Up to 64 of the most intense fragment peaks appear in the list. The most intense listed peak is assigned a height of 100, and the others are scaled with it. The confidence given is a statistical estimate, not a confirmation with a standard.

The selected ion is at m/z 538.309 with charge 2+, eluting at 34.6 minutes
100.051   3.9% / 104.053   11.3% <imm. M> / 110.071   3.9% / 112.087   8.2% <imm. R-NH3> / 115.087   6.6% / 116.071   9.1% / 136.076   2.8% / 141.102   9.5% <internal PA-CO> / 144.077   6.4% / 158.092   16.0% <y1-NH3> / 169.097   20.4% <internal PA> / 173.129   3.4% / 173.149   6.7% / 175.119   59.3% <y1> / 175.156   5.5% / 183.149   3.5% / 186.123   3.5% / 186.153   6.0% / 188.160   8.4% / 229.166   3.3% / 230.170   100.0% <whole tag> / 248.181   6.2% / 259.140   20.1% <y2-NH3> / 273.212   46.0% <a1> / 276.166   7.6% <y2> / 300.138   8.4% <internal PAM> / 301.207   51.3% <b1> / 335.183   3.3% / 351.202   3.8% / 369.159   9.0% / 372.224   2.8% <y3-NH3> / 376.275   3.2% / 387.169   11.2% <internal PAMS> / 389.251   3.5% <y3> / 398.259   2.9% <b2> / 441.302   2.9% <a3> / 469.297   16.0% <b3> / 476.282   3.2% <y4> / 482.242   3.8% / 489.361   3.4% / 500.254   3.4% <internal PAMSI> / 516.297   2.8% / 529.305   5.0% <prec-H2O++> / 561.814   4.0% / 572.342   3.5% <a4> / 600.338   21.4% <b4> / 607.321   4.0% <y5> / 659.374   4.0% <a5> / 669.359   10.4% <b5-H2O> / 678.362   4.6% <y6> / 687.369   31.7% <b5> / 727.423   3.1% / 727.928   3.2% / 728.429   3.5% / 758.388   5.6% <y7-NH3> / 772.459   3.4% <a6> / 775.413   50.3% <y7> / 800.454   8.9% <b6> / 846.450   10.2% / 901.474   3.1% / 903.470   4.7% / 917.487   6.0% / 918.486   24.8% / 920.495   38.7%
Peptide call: (tmt)-APAMSITR 99%
Modified residues: a TMT 6/10/11-plex tag on the N-terminus; Intensity explained: 73%

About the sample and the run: Organism: Oreochromis niloticus niloticus. Sample details: fraction: 10. The digesting enzyme was trypsin. Spectra were acquired by HCD fragmentation; the instrument was Q Exactive.